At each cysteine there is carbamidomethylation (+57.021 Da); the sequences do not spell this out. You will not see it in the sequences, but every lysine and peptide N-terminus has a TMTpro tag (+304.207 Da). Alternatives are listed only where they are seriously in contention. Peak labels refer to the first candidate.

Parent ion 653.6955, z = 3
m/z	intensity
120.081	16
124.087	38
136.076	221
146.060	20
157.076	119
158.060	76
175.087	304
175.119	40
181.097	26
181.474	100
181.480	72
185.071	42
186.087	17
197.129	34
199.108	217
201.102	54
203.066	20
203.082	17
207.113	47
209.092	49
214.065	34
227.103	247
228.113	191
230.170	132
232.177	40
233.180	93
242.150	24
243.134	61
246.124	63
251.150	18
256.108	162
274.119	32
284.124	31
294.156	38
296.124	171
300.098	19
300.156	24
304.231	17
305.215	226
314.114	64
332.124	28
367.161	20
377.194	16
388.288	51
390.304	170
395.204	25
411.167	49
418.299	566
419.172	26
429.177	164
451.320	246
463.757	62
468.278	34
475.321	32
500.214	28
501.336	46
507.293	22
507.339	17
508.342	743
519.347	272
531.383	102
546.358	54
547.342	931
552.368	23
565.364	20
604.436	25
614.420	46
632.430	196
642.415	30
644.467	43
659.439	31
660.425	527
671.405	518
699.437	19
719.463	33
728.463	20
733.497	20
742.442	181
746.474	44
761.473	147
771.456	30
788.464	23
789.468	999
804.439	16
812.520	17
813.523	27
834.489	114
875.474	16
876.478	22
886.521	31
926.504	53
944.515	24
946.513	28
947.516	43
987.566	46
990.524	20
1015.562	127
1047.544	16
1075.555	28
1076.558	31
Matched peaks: 175.119 -> y1, 804.439 -> y7, 875.474 -> y8, 946.513 -> y9, 1075.555 -> y10, 418.299 -> b1, 546.358 -> b2, 659.439 -> b3, 746.474 -> b4, 642.415 -> b3-NH3, 728.463 -> b4-H2O, 390.304 -> a1, 305.215 -> tag ion, 876.478 -> y8 13C, 947.516 -> y9 13C, 1076.558 -> y10 13C
Candidate: LQISHEAAACITALR as its M+1 isotope
Confidence: 0.65
Runners-up: LQ(deam)ISHEAAACITALR (0.20)
Deamidation and a 13C precursor both add about 1 Da.
Organism: Mus musculus

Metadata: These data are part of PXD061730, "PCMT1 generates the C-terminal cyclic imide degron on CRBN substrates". The study's record names Homo sapiens and Mus musculus. The sample was digested using trypsin. Mass spectrometer Orbitrap Eclipse, fragmentation HCD.